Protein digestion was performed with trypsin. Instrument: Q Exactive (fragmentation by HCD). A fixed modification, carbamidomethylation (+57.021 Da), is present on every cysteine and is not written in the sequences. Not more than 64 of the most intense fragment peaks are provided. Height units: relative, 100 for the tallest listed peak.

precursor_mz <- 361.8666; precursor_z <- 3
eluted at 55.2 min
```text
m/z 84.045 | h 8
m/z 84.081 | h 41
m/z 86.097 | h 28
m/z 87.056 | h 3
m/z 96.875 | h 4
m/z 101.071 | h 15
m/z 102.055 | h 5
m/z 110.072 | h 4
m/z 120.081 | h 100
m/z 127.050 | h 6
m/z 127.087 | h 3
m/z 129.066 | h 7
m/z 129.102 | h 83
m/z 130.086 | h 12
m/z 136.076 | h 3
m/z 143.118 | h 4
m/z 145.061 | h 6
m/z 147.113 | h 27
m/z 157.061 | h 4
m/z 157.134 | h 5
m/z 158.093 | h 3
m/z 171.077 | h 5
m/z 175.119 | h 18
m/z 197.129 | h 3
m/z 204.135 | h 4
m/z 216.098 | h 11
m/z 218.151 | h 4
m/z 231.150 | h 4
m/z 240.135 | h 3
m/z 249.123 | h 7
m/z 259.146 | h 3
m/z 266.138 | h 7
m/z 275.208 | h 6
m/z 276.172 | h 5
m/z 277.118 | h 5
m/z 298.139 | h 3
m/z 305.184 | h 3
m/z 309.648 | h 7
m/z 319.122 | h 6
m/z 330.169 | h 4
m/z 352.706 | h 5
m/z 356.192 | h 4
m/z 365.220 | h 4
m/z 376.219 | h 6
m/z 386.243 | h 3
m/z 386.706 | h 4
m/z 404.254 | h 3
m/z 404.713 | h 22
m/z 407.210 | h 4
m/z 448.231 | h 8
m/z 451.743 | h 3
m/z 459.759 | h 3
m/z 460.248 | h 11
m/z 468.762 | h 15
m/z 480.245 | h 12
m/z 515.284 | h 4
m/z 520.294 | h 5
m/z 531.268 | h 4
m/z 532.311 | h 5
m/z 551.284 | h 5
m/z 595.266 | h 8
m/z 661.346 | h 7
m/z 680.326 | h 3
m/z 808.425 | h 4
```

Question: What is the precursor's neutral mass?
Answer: Neutral mass: 1082.578 Da; formula: (m/z − 1.00728) × 3.

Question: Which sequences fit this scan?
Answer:
* FKFEQEKK (99%)

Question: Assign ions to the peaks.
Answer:
147.113 → y1
275.208 → y2
404.254 → y3
532.311 → y4
661.346 → y5
808.425 → y6
404.713 → y6^2+
468.762 → y7^2+
276.172 → b2
129.102 → y1-H2O
130.086 → y1-NH3
386.243 → y3-H2O
515.284 → y4-NH3
459.759 → y7-H2O^2+
460.248 → y7-NH3^2+
259.146 → b2-NH3
356.192 → precursor-NH3^3+
84.045 → E-H2O immonium
84.081 → K-NH3 immonium
101.071 → Q immonium
102.055 → E immonium
120.081 → F immonium

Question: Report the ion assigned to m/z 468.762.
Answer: m/z 468.762 is identified as y7^2+, representing the last 7 residues (KFEQEKK), charge 2+.

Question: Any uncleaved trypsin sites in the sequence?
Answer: Missed cleavages: 2; C-terminal to K2 and K7.

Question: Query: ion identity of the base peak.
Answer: The signal at m/z 120.081 corresponds to F immonium, namely the immonium ion of phenylalanine.

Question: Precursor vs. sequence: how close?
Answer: m/z calculated: 361.8660. Resulting error: +1.8 ppm.